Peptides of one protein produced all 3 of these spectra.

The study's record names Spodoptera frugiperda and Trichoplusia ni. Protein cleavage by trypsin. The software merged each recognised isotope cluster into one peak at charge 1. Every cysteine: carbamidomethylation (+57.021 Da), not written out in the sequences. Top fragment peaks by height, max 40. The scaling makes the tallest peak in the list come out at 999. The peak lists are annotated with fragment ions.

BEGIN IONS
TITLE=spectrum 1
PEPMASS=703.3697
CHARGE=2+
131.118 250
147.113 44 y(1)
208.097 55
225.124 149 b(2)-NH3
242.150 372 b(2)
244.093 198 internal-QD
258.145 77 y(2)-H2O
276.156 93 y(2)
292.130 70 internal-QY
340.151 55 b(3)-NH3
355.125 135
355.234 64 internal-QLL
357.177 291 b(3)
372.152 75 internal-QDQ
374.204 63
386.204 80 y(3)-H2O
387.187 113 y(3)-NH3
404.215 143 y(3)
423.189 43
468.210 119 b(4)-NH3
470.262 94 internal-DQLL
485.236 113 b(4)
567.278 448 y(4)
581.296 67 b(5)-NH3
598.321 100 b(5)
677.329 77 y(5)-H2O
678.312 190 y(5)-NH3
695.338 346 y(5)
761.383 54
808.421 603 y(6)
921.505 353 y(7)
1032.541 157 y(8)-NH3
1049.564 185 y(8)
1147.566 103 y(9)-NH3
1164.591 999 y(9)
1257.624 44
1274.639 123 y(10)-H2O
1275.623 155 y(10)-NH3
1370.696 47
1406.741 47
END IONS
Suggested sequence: LQDQLLQYQEK
Posterior probability: 99%

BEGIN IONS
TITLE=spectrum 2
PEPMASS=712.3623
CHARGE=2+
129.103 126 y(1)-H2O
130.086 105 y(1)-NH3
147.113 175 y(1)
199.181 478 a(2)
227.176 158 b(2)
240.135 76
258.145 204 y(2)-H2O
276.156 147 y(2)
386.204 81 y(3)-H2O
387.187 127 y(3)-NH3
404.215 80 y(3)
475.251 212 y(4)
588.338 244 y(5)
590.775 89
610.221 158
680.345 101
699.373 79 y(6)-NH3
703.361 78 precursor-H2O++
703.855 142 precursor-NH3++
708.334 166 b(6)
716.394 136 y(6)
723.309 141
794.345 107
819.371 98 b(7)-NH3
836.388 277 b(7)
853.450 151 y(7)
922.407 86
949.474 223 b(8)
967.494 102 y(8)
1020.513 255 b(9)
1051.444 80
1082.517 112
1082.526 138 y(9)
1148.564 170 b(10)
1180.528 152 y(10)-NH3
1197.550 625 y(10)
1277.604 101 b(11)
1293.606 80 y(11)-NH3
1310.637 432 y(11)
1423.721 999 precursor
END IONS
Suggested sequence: LLDDNHQLAQEK
Posterior probability: 99%

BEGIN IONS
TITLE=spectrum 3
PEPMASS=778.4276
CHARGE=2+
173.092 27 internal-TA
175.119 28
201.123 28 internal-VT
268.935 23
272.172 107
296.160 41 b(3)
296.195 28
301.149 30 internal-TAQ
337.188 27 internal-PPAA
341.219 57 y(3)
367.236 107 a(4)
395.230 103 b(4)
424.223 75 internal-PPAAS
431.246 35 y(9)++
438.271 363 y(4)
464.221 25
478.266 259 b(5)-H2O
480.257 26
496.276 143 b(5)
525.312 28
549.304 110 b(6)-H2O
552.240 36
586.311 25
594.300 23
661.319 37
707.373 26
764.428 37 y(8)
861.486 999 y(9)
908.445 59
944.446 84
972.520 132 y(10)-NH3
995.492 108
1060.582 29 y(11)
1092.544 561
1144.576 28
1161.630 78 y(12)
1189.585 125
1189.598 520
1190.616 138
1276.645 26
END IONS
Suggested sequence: (pyro)-QALVTAQPPAASPPPK
Posterior probability: 99%

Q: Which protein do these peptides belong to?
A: Ribosome-binding protein 1-like isoform X1 (LOC113504836, A0A7E5WSG9, Trichoplusia ni).

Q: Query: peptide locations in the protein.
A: QALVTAQPPAASPPPK (285-300), LLDDNHQLAQEK (440-451), LQDQLLQYQEK (681-691).

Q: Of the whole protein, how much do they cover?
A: 39/944 residues (4%).